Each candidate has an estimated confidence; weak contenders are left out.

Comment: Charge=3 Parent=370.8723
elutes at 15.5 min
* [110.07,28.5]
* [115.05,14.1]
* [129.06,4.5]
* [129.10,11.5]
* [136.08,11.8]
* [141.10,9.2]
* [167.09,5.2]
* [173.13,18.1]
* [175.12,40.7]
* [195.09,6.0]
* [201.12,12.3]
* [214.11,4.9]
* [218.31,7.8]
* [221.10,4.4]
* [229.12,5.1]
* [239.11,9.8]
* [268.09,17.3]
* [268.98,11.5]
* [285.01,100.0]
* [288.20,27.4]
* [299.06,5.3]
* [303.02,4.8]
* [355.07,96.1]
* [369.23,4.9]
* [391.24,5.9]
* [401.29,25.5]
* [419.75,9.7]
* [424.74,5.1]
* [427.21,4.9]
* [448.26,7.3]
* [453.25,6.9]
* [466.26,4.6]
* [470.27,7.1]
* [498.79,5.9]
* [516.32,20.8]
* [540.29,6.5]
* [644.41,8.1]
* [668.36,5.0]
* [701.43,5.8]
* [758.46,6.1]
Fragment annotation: 175.12 -> y1 +R, 288.20 -> y2 +L, 401.29 -> y3 +L, 516.32 -> y4 +D, 758.46 -> y5 +K(gg), 448.26 -> y6++ +H, 498.79 -> y7++ +T, 110.07 -> H immonium
Candidate sequences: {"NTHK(gg)DLLR": "firm, 99%"}
Modifications: a diglycine remnant of ubiquitin on K4
Chemical formula: C46H79N17O15
Calculated monoisotopic mass: 1109.5942 Da
Share of listed intensity explained: 27%
Bond coverage: 7 of 7
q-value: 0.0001
Neutral mass: 1109.595 Da
Order not fixed by the main ion series: none

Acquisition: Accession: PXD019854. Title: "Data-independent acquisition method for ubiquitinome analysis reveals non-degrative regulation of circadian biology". In terms of species, the sample is from Homo sapiens. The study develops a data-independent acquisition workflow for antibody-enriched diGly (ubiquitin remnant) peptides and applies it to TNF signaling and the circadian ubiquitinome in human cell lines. Experimental condition: strain: U2OS; material: cells; treatment: MG132 (proteasome inhibitor); dose: 10 µM; time: 4 h; medium: DMEM with 10% fetal bovine serum; extract: diGly (K-ε-GG) antibody enrichment; fraction: pool P1. The proteins were cleaved with trypsin. How were the spectra acquired? On Q Exactive, using HCD.